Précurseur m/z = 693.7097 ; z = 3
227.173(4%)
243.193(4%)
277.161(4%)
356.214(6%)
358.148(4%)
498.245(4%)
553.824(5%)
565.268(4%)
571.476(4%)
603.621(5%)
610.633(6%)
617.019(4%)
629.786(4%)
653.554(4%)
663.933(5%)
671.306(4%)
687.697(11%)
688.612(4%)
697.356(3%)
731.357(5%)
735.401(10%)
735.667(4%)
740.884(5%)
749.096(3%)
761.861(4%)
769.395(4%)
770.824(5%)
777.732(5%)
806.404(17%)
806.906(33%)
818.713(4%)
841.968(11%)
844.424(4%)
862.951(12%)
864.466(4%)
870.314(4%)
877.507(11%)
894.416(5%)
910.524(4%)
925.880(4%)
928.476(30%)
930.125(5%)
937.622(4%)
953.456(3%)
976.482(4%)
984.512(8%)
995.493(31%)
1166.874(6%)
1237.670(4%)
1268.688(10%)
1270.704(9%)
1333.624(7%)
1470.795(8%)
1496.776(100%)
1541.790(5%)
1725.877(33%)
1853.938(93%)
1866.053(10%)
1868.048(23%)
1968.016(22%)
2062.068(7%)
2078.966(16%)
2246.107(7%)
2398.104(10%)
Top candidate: LLQIDYYNLTKFYGTVK
How sure: strong
Mods: none; Chemical formula: C100H151N21O27; Precursor error: -0.7 ppm; Backbone bonds with an ion: 5 of 16; Protein: Guanylyl cyclase C (GUCY2C, P25092); Neutral mass: 2078.107 Da; Order taken from the database: Y6-T10, K11-K17
Marked peaks:
y12	1496.776
y13++	806.404
y14++	862.951
b2	227.173
b10	1237.670
y6-NH3	697.356
precursor-H2O+++	687.697
y13++ M+1	806.906

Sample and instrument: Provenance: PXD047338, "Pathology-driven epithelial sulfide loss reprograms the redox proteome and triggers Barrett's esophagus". Sample from Homo sapiens. Sample details: material: esophageal biopsy. The proteins were cleaved with trypsin. The measurements were made on timsTOF Pro 2.